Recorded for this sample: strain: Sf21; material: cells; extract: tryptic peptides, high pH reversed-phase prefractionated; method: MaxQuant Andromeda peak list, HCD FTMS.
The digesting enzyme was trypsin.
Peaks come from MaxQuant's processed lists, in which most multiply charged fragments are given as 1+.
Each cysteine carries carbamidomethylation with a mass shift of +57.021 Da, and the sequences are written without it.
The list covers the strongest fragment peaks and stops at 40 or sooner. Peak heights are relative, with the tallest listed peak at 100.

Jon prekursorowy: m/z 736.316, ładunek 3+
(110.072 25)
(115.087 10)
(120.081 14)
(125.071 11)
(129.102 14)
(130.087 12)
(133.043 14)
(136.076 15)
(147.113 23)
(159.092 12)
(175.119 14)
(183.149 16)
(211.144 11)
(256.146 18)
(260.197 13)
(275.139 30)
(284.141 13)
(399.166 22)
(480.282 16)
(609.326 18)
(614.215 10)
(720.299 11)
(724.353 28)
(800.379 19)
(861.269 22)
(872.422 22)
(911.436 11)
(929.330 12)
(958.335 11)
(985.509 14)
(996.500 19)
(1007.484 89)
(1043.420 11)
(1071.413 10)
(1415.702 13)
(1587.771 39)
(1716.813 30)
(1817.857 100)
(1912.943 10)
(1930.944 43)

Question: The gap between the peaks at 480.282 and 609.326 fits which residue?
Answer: Gap of 129.044 observed, consistent with residue mass 129.043 for glutamate (E).

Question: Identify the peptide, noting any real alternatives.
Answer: GCCVHCSPLEPWDEGYLK
Estimated probability: 99%

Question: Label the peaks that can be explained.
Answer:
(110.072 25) [imm H]
(115.087 10) [none]
(120.081 14) [none]
(125.071 11) [none]
(129.102 14) [y1-H2O]
(130.087 12) [y1-NH3]
(133.043 14) [imm C(cam)]
(136.076 15) [imm Y]
(147.113 23) [y1]
(159.092 12) [imm W]
(175.119 14) [none]
(183.149 16) [none]
(211.144 11) [none]
(256.146 18) [none]
(260.197 13) [y2]
(275.139 30) [none]
(284.141 13) [none]
(399.166 22) [PWD internal]
(480.282 16) [y4]
(609.326 18) [y5]
(614.215 10) [b5]
(720.299 11) [none]
(724.353 28) [y6]
(800.379 19) [none]
(861.269 22) [none]
(872.422 22) [none]
(911.436 11) [none]
(929.330 12) [none]
(958.335 11) [b8]
(985.509 14) [none]
(996.500 19) [none]
(1007.484 89) [y8]
(1043.420 11) [a9]
(1071.413 10) [b9]
(1415.702 13) [none]
(1587.771 39) [none]
(1716.813 30) [none]
(1817.857 100) [none]
(1912.943 10) [none]
(1930.944 43) [none]